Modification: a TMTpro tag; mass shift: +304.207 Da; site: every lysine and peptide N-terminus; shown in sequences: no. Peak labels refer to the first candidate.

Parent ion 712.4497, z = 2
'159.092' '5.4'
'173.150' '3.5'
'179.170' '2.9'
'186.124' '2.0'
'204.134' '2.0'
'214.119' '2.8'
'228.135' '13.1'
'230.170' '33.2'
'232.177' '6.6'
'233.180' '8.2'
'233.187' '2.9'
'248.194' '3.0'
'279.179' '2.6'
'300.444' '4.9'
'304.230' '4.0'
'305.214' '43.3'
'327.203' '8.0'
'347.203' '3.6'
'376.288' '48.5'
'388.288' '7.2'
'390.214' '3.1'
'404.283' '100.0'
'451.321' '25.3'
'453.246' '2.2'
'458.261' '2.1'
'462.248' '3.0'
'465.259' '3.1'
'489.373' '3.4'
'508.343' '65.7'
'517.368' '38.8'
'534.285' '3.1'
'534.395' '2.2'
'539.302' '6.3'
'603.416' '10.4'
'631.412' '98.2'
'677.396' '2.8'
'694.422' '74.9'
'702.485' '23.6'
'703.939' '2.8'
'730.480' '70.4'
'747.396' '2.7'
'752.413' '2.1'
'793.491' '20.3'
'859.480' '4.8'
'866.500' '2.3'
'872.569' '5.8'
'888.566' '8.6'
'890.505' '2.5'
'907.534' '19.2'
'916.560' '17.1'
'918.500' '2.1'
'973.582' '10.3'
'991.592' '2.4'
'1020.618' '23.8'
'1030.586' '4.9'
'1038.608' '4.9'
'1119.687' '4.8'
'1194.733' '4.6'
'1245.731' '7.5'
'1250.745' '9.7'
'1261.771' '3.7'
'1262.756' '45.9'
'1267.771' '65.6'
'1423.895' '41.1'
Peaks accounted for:
y1: 451.321
y2: 508.343
y3: 694.422
y4: 793.491
y5: 907.534
y6: 1020.618
b1: 404.283
b2: 517.368
b3: 631.412
b4: 730.480
b5: 916.560
b6: 973.582
y3-NH3: 677.396
y5-NH3: 890.505
a1: 376.288
a2: 489.373
a3: 603.416
a4: 702.485
a5: 888.566
parent-NH3²⁺: 703.939
parent: 1423.895
int NV-CO: 186.124
int NV: 214.119
int LN: 228.135
int LNV: 327.203
imm. W: 159.092
cleaved tag: 305.214
Potential peptides:
  VLNVWGK	99%
Modified residues: only the fixed ones
Intensity explained: 73%
Cleavages seen: 6 of 6
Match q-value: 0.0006
Measured neutral mass: 1422.885 Da
Order not shown by the fragments: none

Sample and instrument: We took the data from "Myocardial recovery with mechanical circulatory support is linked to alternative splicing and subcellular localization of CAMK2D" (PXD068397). This one is from Homo sapiens. Proteolysis was carried out with trypsin. Instrument of acquisition: Q Exactive HF-X. Multiply charged fragments may be listed at their singly charged m/z, since the data were charge-deconvoluted.